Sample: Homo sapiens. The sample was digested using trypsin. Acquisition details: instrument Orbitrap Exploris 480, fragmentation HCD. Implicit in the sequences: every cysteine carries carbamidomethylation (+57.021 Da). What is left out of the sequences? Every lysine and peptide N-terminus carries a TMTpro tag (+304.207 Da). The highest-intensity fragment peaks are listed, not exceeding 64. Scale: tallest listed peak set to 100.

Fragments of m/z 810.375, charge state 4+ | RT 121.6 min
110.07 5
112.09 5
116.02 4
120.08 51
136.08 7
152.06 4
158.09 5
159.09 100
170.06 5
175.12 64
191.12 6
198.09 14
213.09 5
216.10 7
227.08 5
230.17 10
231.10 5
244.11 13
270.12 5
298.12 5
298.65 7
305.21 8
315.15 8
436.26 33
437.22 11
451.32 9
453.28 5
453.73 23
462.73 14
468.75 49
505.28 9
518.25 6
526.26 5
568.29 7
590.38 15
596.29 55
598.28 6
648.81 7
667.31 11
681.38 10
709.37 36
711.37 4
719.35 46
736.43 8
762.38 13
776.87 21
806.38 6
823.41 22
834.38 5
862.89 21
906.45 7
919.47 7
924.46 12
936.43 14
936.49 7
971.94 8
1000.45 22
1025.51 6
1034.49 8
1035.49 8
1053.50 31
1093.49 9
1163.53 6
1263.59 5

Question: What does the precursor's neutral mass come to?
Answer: Take the m/z, subtract 1.00728, multiply what remains by 4, and you get 3237.471 Da.

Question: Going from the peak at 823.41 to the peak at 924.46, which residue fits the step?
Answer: Subtraction gives 101.05, which matches the residue mass of threonine (T) (101.05).

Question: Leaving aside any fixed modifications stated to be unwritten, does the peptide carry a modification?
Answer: None.

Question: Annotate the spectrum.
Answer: y1 +R 175.12 | y3 +FD 437.22 | y5 +TE 667.31 | y7 +IR 936.49 | y7++ 468.75 | y8++ +D 526.26 | y12++ 719.35 | y13++ +D 776.87 | y13+++ 518.25 | y14++ +D 834.38 | y15++ +G 862.89 | y16++ +F 936.43 | y17++ +A 971.94 | y18++ +G 1000.45 | y19++ +W 1093.49 | b1 +M 436.26 | b2 +C 596.29 | b3 +I 709.37 | b4 +N 823.41 | b5 +T 924.46 | b6 +E 1053.50 | y1-NH3 158.09 | y7-NH3 919.47 | y8-NH3 1034.49 | y9-NH3 1163.53 | b4-NH3 806.38 | b5-H2O 906.45 | b6-H2O 1035.49 | a2 568.29 | a3 681.38 | a6 1025.51 | int NT-H2O 198.09 | int TE-H2O 213.09 | int NT 216.10 | int TE 231.10 | int WG 244.11 | int WGA 315.15 | immonium R-NH3 112.09 | immonium F 120.08 | immonium W 159.09 | cleaved tag 305.21

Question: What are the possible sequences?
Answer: MCINTEWGAFGDDGSLEDIRTEFDR (0.99)